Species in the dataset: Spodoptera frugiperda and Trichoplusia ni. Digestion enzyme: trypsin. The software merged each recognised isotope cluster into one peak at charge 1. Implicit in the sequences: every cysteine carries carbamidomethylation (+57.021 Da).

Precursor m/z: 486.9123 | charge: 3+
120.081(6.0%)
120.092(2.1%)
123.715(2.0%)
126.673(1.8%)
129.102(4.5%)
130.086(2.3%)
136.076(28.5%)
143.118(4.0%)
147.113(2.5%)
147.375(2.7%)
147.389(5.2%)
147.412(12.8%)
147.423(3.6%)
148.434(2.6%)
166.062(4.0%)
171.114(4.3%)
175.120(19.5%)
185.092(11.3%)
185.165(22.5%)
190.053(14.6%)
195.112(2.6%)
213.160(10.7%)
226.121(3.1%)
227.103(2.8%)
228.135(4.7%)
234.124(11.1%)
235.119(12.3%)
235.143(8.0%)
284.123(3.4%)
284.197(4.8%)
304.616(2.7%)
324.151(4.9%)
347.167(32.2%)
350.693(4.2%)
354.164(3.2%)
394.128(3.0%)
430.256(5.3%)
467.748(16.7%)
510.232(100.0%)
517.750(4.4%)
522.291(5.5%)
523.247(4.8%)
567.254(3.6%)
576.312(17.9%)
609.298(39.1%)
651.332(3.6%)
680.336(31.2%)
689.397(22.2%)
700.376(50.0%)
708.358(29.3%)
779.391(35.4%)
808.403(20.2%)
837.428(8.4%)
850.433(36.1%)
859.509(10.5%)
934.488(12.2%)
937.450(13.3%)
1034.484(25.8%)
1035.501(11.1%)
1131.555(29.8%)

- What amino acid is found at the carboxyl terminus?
  Arginine, R.

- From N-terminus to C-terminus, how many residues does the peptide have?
  It contains 14 residues.

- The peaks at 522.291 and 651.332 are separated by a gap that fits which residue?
  Spacing 129.041 -> glutamate (E), residue mass 129.043.

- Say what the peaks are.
  175.120 = y1, 347.167 = y3, 510.232 = y4, 609.298 = y5, 680.336 = y6, 808.403 = y8, 937.450 = y9, 1034.484 = y10, 517.750 = y10 2+, 1131.555 = y11, 213.160 = b2, 522.291 = b5, 651.332 = b6, 708.358 = b7, 779.391 = b8, 850.433 = b9, 185.165 = a2, 143.118 = int AV-CO, 171.114 = int AV, 195.112 = int PP, 227.103 = int PE, 284.123 = int PEG, 136.076 = Imm-Y

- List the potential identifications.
  1. VLDPPEGAAVYGDR, 99%

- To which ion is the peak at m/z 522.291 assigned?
  m/z: 522.291 | Ion: b5 | Description: the first 5 residues (VLDPP), charge 1+

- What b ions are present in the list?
  b2, b5, b6, b7, b8 and b9.

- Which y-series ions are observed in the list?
  y1, y3, y4, y5, y6, y8, y9, y10 and y11.

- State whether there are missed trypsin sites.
  None present.